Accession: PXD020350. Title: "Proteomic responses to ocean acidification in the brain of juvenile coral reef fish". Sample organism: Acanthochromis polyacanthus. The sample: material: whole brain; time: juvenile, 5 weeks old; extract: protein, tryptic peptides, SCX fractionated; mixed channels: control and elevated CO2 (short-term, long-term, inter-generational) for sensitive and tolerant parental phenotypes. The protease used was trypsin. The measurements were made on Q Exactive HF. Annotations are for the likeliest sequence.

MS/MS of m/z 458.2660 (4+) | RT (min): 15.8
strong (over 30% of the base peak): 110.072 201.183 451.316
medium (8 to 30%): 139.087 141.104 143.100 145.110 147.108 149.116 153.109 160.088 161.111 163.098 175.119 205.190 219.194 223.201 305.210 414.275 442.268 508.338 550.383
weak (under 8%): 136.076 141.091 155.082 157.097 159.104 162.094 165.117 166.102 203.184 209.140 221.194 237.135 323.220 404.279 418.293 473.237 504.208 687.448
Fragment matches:
immonium H: 110.07
intact tag: 305.21
a1: 414.28
b1: 442.27
y1: 451.32
b6^2: 473.24
int PGSFD: 504.21
y2: 550.38
y3: 687.45
Candidate: [iTRAQ8plex]-HPGSFDVVHVK[iTRAQ8plex] - secure
Mods: an iTRAQ 8-plex tag on the N-terminus and an iTRAQ 8-plex tag on K11
Elemental formula: C70[13C]14H132N22[15N]2O21
Matched intensity: 39%
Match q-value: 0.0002
Protein's organism: Acanthochromis polyacanthus
Measured neutral mass: 1829.035 Da
Order not fixed by the main ion series: P2-D6